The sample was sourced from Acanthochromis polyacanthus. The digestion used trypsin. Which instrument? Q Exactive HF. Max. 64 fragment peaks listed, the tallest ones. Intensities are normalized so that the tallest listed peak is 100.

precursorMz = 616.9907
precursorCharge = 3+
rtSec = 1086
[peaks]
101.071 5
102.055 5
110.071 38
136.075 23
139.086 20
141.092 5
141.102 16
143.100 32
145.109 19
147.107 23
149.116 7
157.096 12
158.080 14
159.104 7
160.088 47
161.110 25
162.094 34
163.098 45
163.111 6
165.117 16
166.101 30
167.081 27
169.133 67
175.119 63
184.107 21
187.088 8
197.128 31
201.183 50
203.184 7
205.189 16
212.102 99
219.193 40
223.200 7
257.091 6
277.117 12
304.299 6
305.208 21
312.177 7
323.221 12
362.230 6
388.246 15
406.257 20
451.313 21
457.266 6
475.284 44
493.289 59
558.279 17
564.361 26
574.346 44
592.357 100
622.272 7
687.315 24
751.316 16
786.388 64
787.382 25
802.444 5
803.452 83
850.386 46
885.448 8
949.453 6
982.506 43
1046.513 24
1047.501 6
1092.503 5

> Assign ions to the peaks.
y1 +R at 175.119, y2 +H at 312.177, y4 +M[+15.9949]Y at 622.272, y5 +E at 751.316, y6 +V at 850.386, y7 +V at 949.453, y8 +P at 1046.513, b1 +[+304.2054]-T at 406.257, b2 +S at 493.289, b3 +V at 592.357, b5 +PN at 803.452, y4-64 at 558.279, y5-64 at 687.315, y6-64 at 786.388, y7-64 at 885.448, y8-64 at 982.506, b2-18 at 475.284, b3-18 at 574.346, a3 at 564.361, E immonium at 102.055, H immonium at 110.071, Y immonium at 136.075

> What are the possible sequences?
[+304.2054]-TSVPNPVVEM[+15.9949]YHR
ID confidence: very strong, 99%
Next best: nothing close

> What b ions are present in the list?
b1, b2, b3 and b5.